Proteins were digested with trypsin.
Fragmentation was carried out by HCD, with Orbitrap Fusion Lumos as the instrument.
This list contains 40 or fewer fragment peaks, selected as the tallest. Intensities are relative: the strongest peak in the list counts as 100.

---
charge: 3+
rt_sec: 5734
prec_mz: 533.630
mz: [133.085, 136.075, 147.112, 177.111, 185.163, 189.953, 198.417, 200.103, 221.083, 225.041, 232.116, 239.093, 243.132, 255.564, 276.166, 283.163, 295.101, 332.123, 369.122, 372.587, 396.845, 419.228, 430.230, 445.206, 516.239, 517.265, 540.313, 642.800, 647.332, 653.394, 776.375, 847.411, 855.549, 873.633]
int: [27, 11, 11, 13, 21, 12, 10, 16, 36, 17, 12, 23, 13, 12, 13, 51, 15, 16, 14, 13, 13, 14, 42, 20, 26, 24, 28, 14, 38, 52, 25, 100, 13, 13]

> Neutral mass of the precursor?
Evaluating 3 × (m/z − 1.00728) gives 1597.868 Da.

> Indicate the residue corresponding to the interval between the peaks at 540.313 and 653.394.
With a residue mass of 113.084, leucine or isoleucine (L/I) matches the gap of 113.081.

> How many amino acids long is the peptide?
14 amino acid residues.

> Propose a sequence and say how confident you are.
AQVLQLVAELEETR, probability 99%

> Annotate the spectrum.
200.103  b2
276.166  y2
516.239  y4-H2O
540.313  b5
647.332  y5
653.394  b6
776.375  y6
847.411  y7

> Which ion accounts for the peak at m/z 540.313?
m/z 540.313 corresponds to b5, i.e. the first 5 residues (AQVLQ), charge 1+.

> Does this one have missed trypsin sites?
Zero.

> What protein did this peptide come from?
Coiled-coil domain-containing protein 136 (CCDC136, Q96JN2), residues 63 to 76.